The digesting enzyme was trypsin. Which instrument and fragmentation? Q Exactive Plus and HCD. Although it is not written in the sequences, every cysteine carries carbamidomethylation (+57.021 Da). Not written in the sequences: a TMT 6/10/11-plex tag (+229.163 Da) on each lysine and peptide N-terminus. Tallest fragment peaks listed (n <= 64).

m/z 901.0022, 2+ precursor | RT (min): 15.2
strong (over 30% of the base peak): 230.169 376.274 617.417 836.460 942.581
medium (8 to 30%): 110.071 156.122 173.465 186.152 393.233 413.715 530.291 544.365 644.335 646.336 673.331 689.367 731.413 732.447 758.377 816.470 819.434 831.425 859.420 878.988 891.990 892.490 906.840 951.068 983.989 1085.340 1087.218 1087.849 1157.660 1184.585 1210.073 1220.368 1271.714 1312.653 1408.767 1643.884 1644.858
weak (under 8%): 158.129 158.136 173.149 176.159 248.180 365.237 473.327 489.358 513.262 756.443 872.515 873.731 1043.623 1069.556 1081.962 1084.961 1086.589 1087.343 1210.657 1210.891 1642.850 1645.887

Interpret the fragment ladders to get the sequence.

Neutral mass 1799.990 Da (precursor m/z 901.0022, 2+).

y ions in order from the C-terminus, measured from water plus a proton (19.018):
y1 376.274: +357.256 = K(+229.16)
y2 489.358: +113.084 = L/I
y3 617.417: +128.059 = Q
y4 732.447: +115.030 = D
y6 942.581: +210.134 = maybe L/I + P; order not shown
y7 1043.623: +101.042 = T
y8 1157.660: +114.037 = N
y9 1271.714: +114.054 = N
y10 1408.767: +137.053 = H
Subtracting the last y ion from MH+: 392.23 = Y with the terminal +229.16

b series, read from the N-terminus, beginning at a proton (1.007):
b1 393.233: +392.226 = Y with the terminal +229.16
b2 530.291: +137.058 = H
b3 644.335: +114.044 = N
b4 758.377: +114.042 = N
b5 859.420: +101.043 = T
b7 1069.556: +210.136 = maybe L/I + P; order not shown
b8 1184.585: +115.029 = D
b9 1312.653: +128.068 = Q
Gap from the last b ion to MH+ - H2O: 470.33 = maybe K(+229.16) + L/I; order not shown

From these steps alone: YHNNT{210.136}DQLK. Any L could be I.

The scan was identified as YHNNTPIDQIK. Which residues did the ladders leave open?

- PI: calculated 210.137, observed 210.136
Its calculated mass is 1799.994 Da, and the precursor gives 1799.990.

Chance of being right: 99%
Annotation: {"imm(H)": 110.071, "cleaved tag": 230.169, "a1": 365.237, "y1": 376.274, "b1": 393.233, "y2": 489.358, "b2": 530.291, "y3": 617.417, "b3": 644.335, "y4": 732.447, "b4": 758.377, "a5": 831.425, "b5": 859.420, "prec-H2O++": 891.990, "prec-NH3++": 892.490, "y6": 942.581, "y7": 1043.623, "b7": 1069.556, "y8": 1157.660, "b8": 1184.585, "y9": 1271.714, "b9": 1312.653, "y10": 1408.767}